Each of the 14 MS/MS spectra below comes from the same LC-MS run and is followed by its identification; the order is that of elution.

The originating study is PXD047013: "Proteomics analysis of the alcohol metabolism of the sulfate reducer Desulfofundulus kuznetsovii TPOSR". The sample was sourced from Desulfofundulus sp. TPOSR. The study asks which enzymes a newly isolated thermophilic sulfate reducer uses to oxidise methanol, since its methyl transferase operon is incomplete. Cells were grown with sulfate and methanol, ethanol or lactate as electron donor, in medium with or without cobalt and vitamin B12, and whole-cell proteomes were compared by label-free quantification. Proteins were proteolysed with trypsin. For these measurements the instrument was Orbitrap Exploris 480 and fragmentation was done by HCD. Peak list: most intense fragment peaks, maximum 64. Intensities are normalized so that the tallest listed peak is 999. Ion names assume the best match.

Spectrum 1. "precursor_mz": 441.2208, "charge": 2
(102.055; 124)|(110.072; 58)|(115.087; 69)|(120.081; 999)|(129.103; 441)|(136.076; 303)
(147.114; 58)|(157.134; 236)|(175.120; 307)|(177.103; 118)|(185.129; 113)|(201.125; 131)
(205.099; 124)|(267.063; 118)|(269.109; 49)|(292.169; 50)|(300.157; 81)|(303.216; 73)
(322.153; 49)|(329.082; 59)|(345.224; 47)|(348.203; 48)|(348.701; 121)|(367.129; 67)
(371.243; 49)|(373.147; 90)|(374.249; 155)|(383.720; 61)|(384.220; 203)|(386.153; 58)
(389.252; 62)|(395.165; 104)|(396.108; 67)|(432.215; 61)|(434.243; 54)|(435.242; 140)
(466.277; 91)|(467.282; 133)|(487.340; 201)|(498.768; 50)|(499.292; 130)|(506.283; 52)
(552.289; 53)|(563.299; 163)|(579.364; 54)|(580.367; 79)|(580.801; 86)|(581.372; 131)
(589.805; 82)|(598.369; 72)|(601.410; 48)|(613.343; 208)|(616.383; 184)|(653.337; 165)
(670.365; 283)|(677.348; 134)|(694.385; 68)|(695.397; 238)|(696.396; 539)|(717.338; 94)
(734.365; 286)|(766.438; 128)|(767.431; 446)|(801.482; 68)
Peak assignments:
120.081	imm F
175.120	y1
177.103	a2
205.099	b2
322.153	y2
371.243	y3-CH4SO
432.215	precursor-H2O²⁺
435.242	y3
506.283	y4
563.299	y5
613.343	y6-CH4SO
670.365	y7-CH4SO
677.348	y6
717.338	y7-NH3
734.365	y7
Proposed peptide: FGNGAIM[Oxidation]R [99%]
Elemental formula: C37H60N12O11S
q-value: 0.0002
Protein match: Protein RecA (recA, A0A1M6F0C9)

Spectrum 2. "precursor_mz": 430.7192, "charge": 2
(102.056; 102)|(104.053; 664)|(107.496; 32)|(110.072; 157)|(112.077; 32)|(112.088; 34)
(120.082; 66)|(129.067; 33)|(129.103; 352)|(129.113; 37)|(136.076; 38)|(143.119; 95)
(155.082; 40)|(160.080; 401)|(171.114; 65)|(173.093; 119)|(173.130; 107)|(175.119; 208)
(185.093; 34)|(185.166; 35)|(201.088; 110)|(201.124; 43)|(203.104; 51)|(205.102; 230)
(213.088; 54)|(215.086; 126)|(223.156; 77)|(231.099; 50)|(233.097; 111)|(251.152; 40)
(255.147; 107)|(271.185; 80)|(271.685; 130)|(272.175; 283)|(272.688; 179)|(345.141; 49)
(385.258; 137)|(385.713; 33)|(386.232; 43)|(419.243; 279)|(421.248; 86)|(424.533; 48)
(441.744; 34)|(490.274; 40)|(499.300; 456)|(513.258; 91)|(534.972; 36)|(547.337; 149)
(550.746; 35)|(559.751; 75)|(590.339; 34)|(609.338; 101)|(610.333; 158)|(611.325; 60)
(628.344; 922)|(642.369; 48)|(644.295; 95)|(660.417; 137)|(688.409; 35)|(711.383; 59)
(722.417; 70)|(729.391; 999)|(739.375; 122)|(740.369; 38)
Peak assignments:
102.056	imm E
104.053	imm M
112.088	imm R-NH3
129.113	imm R
175.119	y1
203.104	TE-CO internal
205.102	a2
213.088	TE-H2O internal
215.086	b2-H2O
231.099	TE internal
233.097	b2
255.147	y2-NH3
272.175	y2
345.141	TEN internal
385.258	y3
499.300	y4
610.333	y5-H2O
628.344	y5
711.383	y6-H2O
729.391	y6
Proposed peptide: MTENLPR [99%]
Elemental formula: C35H61N11O12S
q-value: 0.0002
Protein match: DUF4351 domain-containing protein (SAMN02745219_02160, A0A1M6I080)

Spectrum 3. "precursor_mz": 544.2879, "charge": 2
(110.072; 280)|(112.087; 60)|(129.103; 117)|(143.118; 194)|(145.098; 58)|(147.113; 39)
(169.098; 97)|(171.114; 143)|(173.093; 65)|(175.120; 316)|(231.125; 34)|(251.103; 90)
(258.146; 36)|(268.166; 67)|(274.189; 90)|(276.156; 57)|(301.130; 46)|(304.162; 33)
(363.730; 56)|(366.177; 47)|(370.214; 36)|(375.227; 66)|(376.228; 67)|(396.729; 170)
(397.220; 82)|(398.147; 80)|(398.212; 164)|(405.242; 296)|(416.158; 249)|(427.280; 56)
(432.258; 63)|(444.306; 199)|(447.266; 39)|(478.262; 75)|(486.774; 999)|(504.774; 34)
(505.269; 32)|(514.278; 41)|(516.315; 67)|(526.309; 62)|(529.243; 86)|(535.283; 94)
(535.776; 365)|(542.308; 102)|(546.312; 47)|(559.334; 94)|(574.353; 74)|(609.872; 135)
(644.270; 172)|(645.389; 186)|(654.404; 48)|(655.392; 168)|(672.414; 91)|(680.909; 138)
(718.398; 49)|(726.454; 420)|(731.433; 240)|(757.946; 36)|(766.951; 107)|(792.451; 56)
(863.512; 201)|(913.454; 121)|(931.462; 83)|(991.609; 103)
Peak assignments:
110.072	imm H
112.087	imm R-NH3
175.120	y1
251.103	a2
301.130	YH internal
366.177	HLD internal
396.729	y6-NH3²⁺
398.147	b3-H2O
405.242	y6²⁺
416.158	b3
427.280	y3-NH3
444.306	y3
478.262	y7-NH3²⁺
486.774	y7²⁺
529.243	b4
535.283	precursor-H2O²⁺
535.776	precursor-NH3²⁺
542.308	y4-NH3
559.334	y4
644.270	b5
654.404	y5-H2O
655.392	y5-NH3
672.414	y5
792.451	y6-NH3
913.454	b7
Proposed peptide: DYHLDLRR [99%]
Elemental formula: C47H74N16O14
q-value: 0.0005
Protein match: TldD protein (SAMN02745219_01738, A0A1M6GHM3)
Looks chimeric with: VATAAAGVKHPLLEVR (3+), giving b2 171.114, y2 274.189, y4 516.315, y6 726.454, y7 863.512, y8 991.609

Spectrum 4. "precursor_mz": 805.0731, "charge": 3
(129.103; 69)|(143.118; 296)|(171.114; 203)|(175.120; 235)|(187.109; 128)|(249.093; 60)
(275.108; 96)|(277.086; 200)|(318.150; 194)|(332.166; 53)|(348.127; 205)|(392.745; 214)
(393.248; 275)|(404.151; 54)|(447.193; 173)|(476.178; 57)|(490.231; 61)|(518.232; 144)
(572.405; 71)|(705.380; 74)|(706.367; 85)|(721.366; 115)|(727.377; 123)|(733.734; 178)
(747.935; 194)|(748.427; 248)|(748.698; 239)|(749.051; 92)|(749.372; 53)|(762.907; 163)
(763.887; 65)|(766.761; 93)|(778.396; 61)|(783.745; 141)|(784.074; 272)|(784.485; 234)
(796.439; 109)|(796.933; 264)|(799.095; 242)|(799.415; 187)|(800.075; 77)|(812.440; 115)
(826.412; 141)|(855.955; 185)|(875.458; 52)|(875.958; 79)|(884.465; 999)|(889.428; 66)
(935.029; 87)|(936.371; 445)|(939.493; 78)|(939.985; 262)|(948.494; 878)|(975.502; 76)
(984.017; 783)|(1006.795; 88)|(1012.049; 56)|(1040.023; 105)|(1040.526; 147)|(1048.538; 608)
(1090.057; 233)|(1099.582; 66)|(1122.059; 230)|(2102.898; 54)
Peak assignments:
143.118	a2
171.114	b2
175.120	y1
187.109	SV internal
249.093	M[Oxidation]E-CO internal
277.086	M[Oxidation]E internal
318.150	b3
348.127	M[Oxidation]EA internal
447.193	b4
518.232	b5
705.380	y6
706.367	y12²⁺
762.907	y13²⁺
783.745	precursor-CH4SO³⁺
784.074	precursor-CH4SO³⁺ 13C
812.440	y14²⁺
855.955	y15²⁺
875.458	y16-H2O²⁺
875.958	y16-NH3²⁺
884.465	y16²⁺
939.493	y17-H2O²⁺
939.985	y17-NH3²⁺
948.494	y17²⁺
975.502	y18-NH3²⁺
984.017	y18²⁺
1040.023	y19-NH3²⁺
1040.526	y19-NH3²⁺ 13C
1048.538	y19²⁺
1090.057	y20-CH4SO²⁺
1122.059	y20²⁺
Proposed peptide: AVM[Oxidation]EAQGSVLTNKYAEGYPGRR [99%]
Elemental formula: C103H165N31O34S
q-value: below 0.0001

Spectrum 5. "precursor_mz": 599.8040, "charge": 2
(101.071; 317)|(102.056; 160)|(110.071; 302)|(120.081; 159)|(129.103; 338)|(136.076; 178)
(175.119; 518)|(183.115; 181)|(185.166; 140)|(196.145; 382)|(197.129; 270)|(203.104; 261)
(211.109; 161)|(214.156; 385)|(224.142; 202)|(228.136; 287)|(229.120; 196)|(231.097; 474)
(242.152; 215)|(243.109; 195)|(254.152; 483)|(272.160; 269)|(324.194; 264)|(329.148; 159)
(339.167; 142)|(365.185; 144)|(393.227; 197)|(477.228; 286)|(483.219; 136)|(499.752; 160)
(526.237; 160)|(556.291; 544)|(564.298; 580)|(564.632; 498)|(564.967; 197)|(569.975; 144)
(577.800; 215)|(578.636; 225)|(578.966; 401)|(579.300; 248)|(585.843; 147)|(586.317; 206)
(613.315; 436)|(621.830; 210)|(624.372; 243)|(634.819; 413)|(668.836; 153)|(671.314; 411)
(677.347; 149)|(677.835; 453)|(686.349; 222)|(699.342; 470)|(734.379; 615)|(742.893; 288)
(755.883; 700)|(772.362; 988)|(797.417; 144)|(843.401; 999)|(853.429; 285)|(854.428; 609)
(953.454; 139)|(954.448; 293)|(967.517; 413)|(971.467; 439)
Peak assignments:
101.071	imm Q
120.081	imm F
136.076	imm Y
175.119	y1
211.109	b2-NH3
228.136	b2
339.167	b3-NH3
393.227	y3
477.228	y8-H2O²⁺
556.291	y4
671.314	y5
772.362	y6
843.401	y7
953.454	y8-H2O
954.448	y8-NH3
971.467	y8
Proposed peptide: LNQATDYAFR [90%]
Elemental formula: C53H79N15O17
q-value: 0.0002

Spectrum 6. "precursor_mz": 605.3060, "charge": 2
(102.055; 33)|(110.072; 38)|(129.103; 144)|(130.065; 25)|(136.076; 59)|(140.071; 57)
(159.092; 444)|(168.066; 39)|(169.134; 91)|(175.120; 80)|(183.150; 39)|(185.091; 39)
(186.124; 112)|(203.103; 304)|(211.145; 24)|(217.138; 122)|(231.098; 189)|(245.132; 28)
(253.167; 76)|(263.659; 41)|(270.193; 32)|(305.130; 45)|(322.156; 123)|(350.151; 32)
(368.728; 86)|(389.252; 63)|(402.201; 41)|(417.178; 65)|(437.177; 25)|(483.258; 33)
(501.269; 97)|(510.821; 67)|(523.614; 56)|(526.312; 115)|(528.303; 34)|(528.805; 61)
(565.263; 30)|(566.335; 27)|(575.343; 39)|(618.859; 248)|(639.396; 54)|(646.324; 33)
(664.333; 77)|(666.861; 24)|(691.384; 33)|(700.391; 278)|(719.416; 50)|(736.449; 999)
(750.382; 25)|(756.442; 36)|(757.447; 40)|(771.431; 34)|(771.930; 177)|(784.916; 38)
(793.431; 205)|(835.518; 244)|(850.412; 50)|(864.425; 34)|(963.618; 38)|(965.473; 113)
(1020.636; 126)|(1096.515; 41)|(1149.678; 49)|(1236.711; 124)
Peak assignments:
129.103	y1-H2O
217.138	a2
245.132	b2
750.382	y6
864.425	y7
965.473	y8
1096.515	y9
Proposed peptide: IMTNDFNLNK [90%]
Elemental formula: C52H84N14O17S
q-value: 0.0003
Looks chimeric with: TEWYSEGKVPLHTLR (3+), giving y1 175.120, b2 231.098, y3 389.252, b3 417.178, y4 526.312, y5 639.396, y6 736.449, y7 835.518, y8 963.618, y9 1020.636, y10 1149.678, y11 1236.711

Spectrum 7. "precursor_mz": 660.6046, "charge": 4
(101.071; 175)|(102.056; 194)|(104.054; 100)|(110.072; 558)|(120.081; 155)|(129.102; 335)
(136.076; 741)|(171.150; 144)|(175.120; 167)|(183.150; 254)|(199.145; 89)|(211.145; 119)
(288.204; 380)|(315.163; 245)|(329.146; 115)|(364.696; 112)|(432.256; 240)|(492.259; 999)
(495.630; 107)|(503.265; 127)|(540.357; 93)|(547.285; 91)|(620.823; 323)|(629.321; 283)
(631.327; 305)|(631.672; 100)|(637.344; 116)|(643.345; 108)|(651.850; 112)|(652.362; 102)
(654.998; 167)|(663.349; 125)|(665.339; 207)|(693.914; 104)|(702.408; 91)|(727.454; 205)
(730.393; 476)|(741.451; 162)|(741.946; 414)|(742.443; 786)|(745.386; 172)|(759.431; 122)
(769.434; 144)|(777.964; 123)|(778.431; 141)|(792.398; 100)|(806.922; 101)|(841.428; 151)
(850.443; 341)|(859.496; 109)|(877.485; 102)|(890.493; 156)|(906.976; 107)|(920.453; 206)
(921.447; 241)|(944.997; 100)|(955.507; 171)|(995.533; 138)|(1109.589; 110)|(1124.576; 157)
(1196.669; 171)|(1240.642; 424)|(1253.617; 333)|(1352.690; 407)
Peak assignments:
101.071	imm Q
102.056	imm E
104.054	imm M
110.072	imm H
120.081	imm F
129.102	y1-H2O
315.163	y4-NH3
503.265	b4
620.823	y12²⁺
631.327	b5
637.344	y19³⁺
665.339	y7
730.393	b6
806.922	y16²⁺
841.428	y17-H2O²⁺
850.443	y17²⁺
877.485	y9
906.976	y18²⁺
955.507	y19²⁺
1240.642	y12
Proposed peptide: KNM[Oxidation]IQVPLSGTTIPHEVIGEFGAGK [90%]
Elemental formula: C117H191N31O36S
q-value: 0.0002

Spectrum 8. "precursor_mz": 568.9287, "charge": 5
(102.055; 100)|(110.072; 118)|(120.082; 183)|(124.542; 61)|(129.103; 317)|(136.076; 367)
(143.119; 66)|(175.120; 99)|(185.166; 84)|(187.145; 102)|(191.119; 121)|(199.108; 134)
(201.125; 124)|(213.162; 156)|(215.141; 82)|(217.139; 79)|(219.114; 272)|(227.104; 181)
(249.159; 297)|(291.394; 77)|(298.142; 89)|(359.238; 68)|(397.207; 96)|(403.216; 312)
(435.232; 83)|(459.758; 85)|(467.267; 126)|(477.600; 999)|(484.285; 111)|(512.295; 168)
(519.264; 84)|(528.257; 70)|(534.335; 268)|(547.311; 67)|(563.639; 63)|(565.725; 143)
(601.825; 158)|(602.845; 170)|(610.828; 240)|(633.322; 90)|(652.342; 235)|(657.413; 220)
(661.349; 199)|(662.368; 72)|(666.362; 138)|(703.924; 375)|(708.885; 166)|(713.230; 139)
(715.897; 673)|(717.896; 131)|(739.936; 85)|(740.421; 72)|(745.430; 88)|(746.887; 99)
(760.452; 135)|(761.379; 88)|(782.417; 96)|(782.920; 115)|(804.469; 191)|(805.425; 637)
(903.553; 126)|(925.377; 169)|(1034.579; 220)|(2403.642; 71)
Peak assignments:
102.055	imm E
120.082	imm F
175.120	y1
359.238	y3
467.267	y8²⁺
534.335	b9²⁺
601.825	y11-H2O²⁺
610.828	y11²⁺
652.342	y12-H2O²⁺
661.349	y12²⁺
703.924	b12²⁺
708.885	y13-H2O²⁺
717.896	y13²⁺
760.452	b13²⁺
782.417	y14²⁺
782.920	y14²⁺ 13C
Proposed peptide: KTLEVLVRQPLELTGTEGRFDVLAR [90%]
Elemental formula: C126H214N36O38
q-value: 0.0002
Protein match: Small ribosomal subunit protein uS9 (rpsI, A0A1M6GB14)

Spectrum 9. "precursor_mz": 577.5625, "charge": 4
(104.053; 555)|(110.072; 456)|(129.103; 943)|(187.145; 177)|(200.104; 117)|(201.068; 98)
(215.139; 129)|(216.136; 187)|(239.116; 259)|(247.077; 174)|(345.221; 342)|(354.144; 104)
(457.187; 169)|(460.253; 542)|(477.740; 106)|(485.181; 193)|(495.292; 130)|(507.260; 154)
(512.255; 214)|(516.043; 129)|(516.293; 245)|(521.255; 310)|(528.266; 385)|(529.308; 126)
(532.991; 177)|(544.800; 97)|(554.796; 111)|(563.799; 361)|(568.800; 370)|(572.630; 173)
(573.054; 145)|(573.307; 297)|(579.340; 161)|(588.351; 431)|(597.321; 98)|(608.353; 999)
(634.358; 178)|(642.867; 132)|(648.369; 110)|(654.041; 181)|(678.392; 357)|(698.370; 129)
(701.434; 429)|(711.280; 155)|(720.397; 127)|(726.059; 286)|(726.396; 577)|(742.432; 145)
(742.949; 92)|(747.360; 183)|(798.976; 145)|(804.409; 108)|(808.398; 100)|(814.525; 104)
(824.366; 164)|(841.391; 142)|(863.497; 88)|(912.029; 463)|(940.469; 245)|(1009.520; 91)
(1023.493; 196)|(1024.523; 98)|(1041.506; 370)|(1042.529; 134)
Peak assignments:
104.053	imm M
110.072	imm H
200.104	AQ internal
239.116	TH internal
247.077	b2
345.221	y3
354.144	DTH internal
457.187	a4
460.253	y4
485.181	b4
495.292	y13³⁺
512.255	b9²⁺
516.043	y18⁴⁺
516.293	y18⁴⁺ 13C
529.308	y9²⁺
532.991	y14³⁺
544.800	y19⁴⁺
573.054	precursor-H2O⁴⁺
573.307	precursor-NH3⁴⁺
588.351	y5
608.353	y16³⁺
634.358	y11-NH3²⁺
642.867	y11²⁺
654.041	y17³⁺
678.392	y12²⁺
701.434	y6
711.280	b6
726.059	y19³⁺
726.396	y19³⁺ 13C
742.432	y13²⁺
747.360	b13²⁺
798.976	y14²⁺
814.525	y7
824.366	b7
863.497	y15²⁺
912.029	y16²⁺
1023.493	b9
Proposed peptide: MDTHPEIKAQVNEILKDIGR [99%]
Elemental formula: C99H167N29O32S
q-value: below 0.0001
Protein match: Heterodisulfide reductase subunit B (SAMN02745219_00973, A0A1M6DMQ0)

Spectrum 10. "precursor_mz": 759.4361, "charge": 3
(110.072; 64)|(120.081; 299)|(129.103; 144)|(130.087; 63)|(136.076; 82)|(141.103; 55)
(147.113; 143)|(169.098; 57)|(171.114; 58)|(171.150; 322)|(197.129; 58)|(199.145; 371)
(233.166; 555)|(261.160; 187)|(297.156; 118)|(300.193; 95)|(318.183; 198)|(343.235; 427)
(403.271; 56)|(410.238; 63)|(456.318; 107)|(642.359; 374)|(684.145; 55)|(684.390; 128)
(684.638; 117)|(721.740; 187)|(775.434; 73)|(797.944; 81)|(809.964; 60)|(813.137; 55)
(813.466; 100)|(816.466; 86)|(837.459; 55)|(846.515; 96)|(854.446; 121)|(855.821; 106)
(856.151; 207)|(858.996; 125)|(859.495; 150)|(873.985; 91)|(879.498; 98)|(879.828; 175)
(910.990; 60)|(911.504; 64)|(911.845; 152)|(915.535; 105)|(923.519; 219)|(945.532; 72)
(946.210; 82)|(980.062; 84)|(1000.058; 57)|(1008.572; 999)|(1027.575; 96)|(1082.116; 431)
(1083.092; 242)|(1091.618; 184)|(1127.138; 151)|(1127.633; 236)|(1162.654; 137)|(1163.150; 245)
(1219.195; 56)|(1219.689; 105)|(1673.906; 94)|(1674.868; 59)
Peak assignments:
120.081	imm F
129.103	y1-H2O
130.087	y1-NH3
136.076	imm Y
147.113	y1
171.114	GL internal
197.129	PV internal
233.166	a2
261.160	b2
318.183	b3
343.235	y3
456.318	y4
721.740	y18³⁺
816.466	y13²⁺
846.515	y7
854.446	b14²⁺
873.985	y14²⁺
910.990	b15²⁺
923.519	y15²⁺
980.062	y16²⁺
1000.058	y17-NH3²⁺
1008.572	y17²⁺
1082.116	y18²⁺
Proposed peptide: IFGLVDRPEQFKNYILPVK [99%]
Elemental formula: C109H170N26O27
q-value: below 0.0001
Protein match: Iron-sulfur cluster carrier protein (SAMN02745219_03435, A0A1M6MHC4)

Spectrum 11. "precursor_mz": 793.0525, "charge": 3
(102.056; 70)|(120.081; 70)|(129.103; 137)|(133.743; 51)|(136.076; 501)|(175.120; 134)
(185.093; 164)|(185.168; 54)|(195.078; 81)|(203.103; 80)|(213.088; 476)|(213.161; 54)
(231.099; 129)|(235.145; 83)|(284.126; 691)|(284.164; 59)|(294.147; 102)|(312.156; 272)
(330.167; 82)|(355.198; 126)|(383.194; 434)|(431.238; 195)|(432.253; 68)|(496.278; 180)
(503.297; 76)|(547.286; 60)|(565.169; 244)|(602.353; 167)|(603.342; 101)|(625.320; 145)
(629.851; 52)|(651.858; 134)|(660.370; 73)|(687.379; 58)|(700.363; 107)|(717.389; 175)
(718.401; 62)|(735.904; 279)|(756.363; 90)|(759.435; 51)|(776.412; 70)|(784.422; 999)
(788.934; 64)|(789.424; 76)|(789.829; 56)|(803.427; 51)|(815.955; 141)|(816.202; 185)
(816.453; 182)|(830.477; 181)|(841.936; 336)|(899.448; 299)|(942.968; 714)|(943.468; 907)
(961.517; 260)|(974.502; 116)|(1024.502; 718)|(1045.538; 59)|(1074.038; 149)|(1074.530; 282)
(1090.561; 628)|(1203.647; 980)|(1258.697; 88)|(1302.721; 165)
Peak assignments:
102.056	a1
136.076	imm Y
175.120	y1
203.103	a2
213.088	b2-H2O
231.099	b2
312.156	b3-H2O
330.167	b3
383.194	DPVA internal
431.238	y4
735.904	y13²⁺
784.422	y14²⁺
841.936	y15²⁺
899.448	y16²⁺
942.968	y17²⁺
943.468	y17²⁺ 13C
1024.502	y18²⁺
1074.038	y19²⁺
1074.530	y19²⁺ 13C
Proposed peptide: ETVYSDDPVAVARLWEDQGAR [90%]
Elemental formula: C103H157N29O36
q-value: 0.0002

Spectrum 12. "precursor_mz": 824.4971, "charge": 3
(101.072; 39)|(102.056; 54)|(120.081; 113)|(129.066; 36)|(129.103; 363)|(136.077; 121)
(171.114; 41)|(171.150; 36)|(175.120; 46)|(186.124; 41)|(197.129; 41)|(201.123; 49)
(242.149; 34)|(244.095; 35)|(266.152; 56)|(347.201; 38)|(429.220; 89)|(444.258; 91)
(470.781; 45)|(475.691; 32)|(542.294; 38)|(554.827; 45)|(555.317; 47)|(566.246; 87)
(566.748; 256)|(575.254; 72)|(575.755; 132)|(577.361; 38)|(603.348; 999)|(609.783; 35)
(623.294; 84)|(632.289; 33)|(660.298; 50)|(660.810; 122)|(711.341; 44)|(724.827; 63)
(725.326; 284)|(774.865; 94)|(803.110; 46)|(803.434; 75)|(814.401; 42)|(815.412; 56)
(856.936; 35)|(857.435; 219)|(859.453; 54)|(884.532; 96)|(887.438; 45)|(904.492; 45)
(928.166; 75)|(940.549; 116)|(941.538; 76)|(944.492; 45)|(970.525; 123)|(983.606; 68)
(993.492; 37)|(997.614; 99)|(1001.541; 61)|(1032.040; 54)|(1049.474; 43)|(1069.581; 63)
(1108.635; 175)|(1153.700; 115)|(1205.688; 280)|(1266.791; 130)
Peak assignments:
101.072	imm Q
102.056	imm E
120.081	imm F
129.103	a2
171.114	GL internal
175.120	y1
266.152	PPA internal
470.781	y8²⁺
554.827	y10²⁺
577.361	b11²⁺
603.348	y11²⁺
884.532	b8
940.549	y8
983.606	b9
1108.635	y10
1153.700	b11
1205.688	y11
1266.791	b12
Proposed peptide: VGLPKFLEVIGLPPAPQMIKAPR [90%]
Elemental formula: C117H195N29O27S
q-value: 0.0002
Protein match: Dissimilatory sulfite reductase alpha subunit (SAMN02745219_00872, A0A1M6D9M2)

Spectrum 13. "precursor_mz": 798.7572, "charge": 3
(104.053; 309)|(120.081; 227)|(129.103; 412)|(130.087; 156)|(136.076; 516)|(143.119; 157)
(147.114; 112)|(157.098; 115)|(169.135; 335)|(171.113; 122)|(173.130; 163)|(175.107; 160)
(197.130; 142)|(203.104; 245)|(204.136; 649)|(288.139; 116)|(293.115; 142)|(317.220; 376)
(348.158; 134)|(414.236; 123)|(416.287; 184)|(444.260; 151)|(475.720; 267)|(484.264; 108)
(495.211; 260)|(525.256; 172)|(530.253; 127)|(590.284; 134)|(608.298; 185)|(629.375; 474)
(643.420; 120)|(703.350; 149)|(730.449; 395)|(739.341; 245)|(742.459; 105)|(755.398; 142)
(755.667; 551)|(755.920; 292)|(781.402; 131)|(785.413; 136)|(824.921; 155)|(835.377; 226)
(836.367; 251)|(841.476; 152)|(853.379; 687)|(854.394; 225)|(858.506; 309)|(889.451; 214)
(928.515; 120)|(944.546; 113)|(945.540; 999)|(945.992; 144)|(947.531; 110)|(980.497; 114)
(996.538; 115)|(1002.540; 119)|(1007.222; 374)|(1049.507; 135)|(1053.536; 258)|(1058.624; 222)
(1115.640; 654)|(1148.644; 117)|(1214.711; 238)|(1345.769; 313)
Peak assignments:
104.053	imm M
129.103	y1-H2O
130.087	y1-NH3
136.076	imm Y
143.119	GI-CO internal
147.114	y1
157.098	VG internal
169.135	PV-CO internal
171.113	GI internal
175.107	a2
197.130	PV internal
203.104	b2
204.136	y2
288.139	MVG internal
293.115	YE internal
317.220	y3
348.158	b3-H2O
414.236	SNLV internal
416.287	y4
484.264	PVMVG internal
495.211	b4
590.284	b5-H2O
608.298	b5
643.420	y6
730.449	y7
739.341	b6
835.377	b7-H2O
836.367	b7-NH3
841.476	y8-NH3
853.379	b7
858.506	y8
928.515	y9-NH3
945.540	y9
1049.507	b9
1058.624	y10
1115.640	y11
1214.711	y12
1345.769	y13
Proposed peptide: TTYEIMNPVMVGISQSNLVLGK [99%]
Elemental formula: C105H176N26O33S2
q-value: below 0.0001
Protein match: 2-isopropylmalate synthase (leuA, A0A1M6E579)

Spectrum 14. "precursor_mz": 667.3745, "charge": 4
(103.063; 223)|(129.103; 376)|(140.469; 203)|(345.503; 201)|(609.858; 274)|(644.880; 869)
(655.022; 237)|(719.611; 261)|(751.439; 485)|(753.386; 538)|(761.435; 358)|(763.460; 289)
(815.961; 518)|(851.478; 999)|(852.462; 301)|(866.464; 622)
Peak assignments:
644.880	y11²⁺
751.439	y13²⁺
753.386	b7
815.961	y14²⁺
851.478	y15²⁺
866.464	b8
Proposed peptide: VPELDAQLVAENVAAQIEKRVAFR [90%]
Elemental formula: C118H196N34O36
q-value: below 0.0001
Protein match: Small ribosomal subunit protein uS3 (rpsC, A0A1M6G884)